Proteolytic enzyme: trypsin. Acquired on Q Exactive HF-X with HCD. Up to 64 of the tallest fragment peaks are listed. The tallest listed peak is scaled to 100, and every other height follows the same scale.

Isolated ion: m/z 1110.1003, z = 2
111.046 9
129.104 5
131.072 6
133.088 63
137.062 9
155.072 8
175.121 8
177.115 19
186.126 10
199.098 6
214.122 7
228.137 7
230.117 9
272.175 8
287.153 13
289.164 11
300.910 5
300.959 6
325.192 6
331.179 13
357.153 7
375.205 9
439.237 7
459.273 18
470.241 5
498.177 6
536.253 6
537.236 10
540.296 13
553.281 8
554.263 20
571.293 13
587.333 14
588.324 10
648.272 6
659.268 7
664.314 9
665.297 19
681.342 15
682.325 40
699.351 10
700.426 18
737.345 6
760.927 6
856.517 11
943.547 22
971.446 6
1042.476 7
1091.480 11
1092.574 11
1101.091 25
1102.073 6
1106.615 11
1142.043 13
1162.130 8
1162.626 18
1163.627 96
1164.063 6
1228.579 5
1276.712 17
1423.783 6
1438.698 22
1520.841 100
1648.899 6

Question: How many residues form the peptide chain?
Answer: It has 20 residues.

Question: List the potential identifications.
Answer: QTLNNQPFIGYSGVLQGLNR (near certain)

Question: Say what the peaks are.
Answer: y1 +R = 175.121, y2 +N = 289.164, y4 +GL = 459.273, y5 +Q = 587.333, y6 +L = 700.426, y8 +GV = 856.517, y9 +S = 943.547, y10 +Y = 1106.615, y11 +G = 1163.627, y12 +I = 1276.712, y13 +F = 1423.783, y14 +P = 1520.841, y14 2+ = 760.927, y15 +Q = 1648.899, b2 +QT = 230.117, b5 +LNN = 571.293, b6 +Q = 699.351, b3-H2O = 325.192, b4-H2O = 439.237, b5-H2O = 553.281, b5-NH3 = 554.263, b6-H2O = 681.342, b6-NH3 = 682.325, p-H2O 2+ = 1101.091, int. LN = 228.137, int. NNQ = 357.153, int. LNNQ = 470.241